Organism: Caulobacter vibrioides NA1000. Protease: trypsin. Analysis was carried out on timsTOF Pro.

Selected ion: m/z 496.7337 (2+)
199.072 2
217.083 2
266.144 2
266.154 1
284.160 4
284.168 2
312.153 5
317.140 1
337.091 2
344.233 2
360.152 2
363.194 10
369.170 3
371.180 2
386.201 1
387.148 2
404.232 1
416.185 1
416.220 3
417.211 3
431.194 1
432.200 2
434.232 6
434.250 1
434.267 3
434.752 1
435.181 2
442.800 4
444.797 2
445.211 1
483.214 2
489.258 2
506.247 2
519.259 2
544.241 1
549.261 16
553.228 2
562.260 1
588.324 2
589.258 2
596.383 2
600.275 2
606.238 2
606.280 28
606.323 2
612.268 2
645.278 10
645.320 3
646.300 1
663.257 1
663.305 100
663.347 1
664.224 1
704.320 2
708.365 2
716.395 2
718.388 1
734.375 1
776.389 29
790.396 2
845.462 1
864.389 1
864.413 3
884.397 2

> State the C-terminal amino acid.
The residue is arginine (R).

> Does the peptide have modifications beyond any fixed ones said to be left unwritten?
No.

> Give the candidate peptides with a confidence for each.
ESLGGDASTR
Assignment confidence: secure, 99%

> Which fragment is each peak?
363.194 [y3 +STR], 434.232 [y4 +A], 549.261 [y5 +D], 606.280 [y6 +G], 663.305 [y7 +G], 776.389 [y8 +L], 217.083 [b2 +ES], 416.220 [y4-H2O], 417.211 [y4-NH3], 589.258 [y6-NH3], 199.072 [b2-H2O], 312.153 [b3-H2O], 369.170 [b4-H2O], 612.268 [b7-H2O]

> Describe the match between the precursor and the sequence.
With a calculated m/z of 496.7358, the error comes to -4.2 ppm.

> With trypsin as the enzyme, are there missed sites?
No, none.